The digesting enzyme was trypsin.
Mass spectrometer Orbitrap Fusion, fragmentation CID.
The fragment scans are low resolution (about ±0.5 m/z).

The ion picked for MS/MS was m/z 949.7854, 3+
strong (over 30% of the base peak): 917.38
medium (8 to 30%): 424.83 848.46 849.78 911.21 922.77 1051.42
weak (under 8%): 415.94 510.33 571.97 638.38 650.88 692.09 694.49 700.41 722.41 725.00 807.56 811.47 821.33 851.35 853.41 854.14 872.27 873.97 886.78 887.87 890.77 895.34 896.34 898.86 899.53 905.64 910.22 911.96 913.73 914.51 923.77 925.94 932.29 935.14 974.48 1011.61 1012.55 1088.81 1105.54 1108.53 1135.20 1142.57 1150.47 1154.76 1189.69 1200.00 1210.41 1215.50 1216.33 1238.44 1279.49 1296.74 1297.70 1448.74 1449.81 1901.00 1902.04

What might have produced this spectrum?
  [TMT6plex]-ESTFLDEGPNEQEIT[Phospho]PLQHTPR (secure, 99%)

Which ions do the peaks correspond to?
y7^2+	424.83
y4	510.33
y9^2+	571.97
y5	638.38
b4	694.49
y11^2+	700.41
b11^2+	725.00
b5	807.56
y7	848.46
y15-H3PO4^2+	849.78
b13^2+	853.41
b14^2+	910.22
parent-H3PO4^3+	917.38
b6	922.77
b6 isotope	923.77
y8-H2O	1011.61
b7	1051.42
b17^2+	1105.54
b8	1108.53
y9	1142.57
b11	1448.74
b11 isotope	1449.81

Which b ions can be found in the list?
b4, b5, b6, b7, b8, b11, b13, b14 and b17.